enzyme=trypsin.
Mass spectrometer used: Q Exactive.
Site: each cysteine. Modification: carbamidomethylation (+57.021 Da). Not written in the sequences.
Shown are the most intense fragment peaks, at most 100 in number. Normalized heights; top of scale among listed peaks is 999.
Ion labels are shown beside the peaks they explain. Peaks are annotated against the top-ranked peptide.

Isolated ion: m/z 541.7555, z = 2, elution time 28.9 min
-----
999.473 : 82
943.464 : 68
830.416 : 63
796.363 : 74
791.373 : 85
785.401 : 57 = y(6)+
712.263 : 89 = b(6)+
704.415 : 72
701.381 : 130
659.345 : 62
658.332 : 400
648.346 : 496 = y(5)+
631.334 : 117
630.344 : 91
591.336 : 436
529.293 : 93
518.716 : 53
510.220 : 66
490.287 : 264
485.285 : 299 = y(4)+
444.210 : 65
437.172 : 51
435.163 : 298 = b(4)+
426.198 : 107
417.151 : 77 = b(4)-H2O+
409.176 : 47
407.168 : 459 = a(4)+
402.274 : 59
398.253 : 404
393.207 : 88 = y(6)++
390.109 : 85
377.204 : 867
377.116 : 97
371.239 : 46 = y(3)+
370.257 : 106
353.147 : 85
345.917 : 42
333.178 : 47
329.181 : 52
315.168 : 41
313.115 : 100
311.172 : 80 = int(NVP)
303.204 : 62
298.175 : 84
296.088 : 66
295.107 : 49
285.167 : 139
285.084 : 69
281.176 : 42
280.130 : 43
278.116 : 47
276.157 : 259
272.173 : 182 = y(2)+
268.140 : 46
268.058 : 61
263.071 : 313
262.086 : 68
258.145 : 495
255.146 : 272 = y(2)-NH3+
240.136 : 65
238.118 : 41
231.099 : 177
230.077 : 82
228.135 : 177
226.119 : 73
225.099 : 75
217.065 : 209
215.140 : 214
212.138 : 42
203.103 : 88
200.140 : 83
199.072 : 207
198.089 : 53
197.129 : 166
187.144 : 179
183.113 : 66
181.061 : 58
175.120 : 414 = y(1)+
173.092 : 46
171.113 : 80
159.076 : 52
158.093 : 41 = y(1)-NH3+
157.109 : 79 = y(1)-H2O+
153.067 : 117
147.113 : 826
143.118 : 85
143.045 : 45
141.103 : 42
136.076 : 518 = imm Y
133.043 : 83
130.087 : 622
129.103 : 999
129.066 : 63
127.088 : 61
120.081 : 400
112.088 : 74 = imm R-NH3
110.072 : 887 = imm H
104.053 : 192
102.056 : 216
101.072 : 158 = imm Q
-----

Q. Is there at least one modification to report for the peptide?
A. Yes, it is modified: cyclisation to pyroglutamate on the N-terminus.

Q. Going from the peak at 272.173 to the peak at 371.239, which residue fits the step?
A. The step is 99.066; valine (V) has residue mass 99.068 and matches it.

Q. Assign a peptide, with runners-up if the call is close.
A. [Gln->pyro-Glu]-QADHYNVPR
ID confidence: 99%
Probably mixed in: M[Oxidation]DNLTITEK [z=2] - y(1)+ 147.11, b(2)+ 263.07, y(2)+ 276.16, b(3)+ 377.12, y(3)+ 377.20, y(4)+ 490.29, y(5)+ 591.34, y(6)+ 704.42